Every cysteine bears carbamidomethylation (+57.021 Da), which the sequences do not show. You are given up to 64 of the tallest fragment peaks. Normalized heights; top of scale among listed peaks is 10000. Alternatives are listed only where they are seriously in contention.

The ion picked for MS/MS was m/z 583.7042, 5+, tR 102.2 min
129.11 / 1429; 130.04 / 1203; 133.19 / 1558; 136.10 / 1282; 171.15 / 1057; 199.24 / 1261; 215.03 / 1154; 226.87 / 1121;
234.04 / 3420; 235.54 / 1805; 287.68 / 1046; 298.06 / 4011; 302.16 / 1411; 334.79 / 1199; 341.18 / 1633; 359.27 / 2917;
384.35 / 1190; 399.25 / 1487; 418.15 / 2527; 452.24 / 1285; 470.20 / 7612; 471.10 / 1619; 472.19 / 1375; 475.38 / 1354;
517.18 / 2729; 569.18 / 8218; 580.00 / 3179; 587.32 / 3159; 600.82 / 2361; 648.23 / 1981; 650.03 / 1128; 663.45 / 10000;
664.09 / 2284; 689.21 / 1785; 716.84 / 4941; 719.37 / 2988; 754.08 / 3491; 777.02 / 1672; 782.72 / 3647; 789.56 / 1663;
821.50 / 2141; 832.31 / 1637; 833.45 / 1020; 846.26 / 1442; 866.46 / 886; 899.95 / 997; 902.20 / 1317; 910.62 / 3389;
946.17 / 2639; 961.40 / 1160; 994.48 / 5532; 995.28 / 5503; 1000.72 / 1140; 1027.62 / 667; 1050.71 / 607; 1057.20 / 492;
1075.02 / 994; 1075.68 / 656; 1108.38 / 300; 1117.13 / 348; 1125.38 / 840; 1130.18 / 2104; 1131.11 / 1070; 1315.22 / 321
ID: HCTAVPTCPAELLRPIHEIATEAISK
Posterior probability: 99%
Modifications: only the fixed ones
Calculated monoisotopic mass: 2913.4841 Da
Precursor mass error: +0.2 ppm
Share of listed intensity explained: 57%
Bonds covered: 14 of 25
Protein's organism: Danio rerio
Precursor neutral mass: 2913.485 Da
Order not shown by the fragments: H1-C2, T3-A4, P6-T7, L13-H17, A20-E22, A23-I24, S25-K26
Annotated peaks: {"129.11": "y(1)-H2O", "234.04": "y(2)", "235.54": "b(4)++", "298.06": "b(2)", "384.35": "b(7)++", "418.15": "y(4)", "470.20": "b(4)", "471.10": "b(4) M+1", "569.18": "b(5)", "580.00": "prec-H2O^5", "648.23": "y(6) or b(6)-H2O", "663.45": "y(18)+++", "716.84": "y(19)+++ or b(13)-H2O++", "719.37": "y(7)", "782.72": "y(21)+++", "789.56": "y(14)++", "832.31": "y(8)", "833.45": "y(8) M+1", "846.26": "y(15)++", "899.95": "b(16)-H2O++", "910.62": "y(16)++", "946.17": "y(17)++", "961.40": "y(9)", "994.48": "y(18)++", "1075.02": "y(19)++"}

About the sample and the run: Organism: Danio rerio. Experimental condition: material: extracellular vesicles. The digest was prepared with trypsin. Instrument and fragmentation method: LTQ Orbitrap, HCD. Fragment masses are of low resolution, good to about 0.5 m/z.